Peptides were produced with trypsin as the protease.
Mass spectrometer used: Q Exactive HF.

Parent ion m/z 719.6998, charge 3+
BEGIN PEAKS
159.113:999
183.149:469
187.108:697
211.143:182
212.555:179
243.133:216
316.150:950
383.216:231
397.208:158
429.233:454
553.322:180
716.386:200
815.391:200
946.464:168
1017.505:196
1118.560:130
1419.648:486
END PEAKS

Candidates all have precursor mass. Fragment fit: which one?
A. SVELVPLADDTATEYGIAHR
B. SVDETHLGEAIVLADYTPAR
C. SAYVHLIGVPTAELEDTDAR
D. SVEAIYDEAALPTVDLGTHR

Best fit: A
Ion matches (b and y): 11 for A, 1 for B, 0 for C and 2 for D.

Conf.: 0.99
Ion assignments: 383.216 y3 | 553.322 y5 | 716.386 y6 | 946.464 y8 | 1017.505 y9 | 1118.560 y10 | 1419.648 y13 | 815.391 y15^2 | 187.108 b2 | 316.150 b3 | 429.233 b4 | 159.113 a2 | 183.149 internal PL-CO | 211.143 internal PL | 243.133 internal EL | 397.208 internal PLAD